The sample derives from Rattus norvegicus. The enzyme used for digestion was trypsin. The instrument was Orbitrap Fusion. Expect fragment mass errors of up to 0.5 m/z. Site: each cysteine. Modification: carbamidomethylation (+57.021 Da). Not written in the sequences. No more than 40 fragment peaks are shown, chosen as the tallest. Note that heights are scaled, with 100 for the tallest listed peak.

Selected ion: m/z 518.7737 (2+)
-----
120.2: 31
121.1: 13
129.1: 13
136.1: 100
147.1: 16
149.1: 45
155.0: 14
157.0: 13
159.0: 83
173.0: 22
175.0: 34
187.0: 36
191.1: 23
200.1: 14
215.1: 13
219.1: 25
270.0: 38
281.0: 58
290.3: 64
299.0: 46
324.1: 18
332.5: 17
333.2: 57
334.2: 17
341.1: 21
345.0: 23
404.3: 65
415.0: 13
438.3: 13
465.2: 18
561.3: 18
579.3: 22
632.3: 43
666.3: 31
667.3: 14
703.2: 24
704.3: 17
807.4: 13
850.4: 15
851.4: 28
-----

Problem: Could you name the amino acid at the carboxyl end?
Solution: Arginine, R.

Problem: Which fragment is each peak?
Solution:
y1 +R: 175.0
y3 +TG: 333.2
y5²⁺ +LD: 281.0
y6 +A: 632.3
y7 +A: 703.2
y8 +F: 850.4
b2 +SV: 187.0
b7: 704.3
y1-H2O: 157.0
y2-NH3: 215.1
a2: 159.0
immonium F: 120.2

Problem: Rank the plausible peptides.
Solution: SVFAALDTGR
Estimated probability: 0.99
Next best: -

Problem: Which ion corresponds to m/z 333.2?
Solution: Peak m/z 333.2 -> y3: the last 3 residues (TGR), charge 1+.

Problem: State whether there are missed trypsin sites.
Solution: None.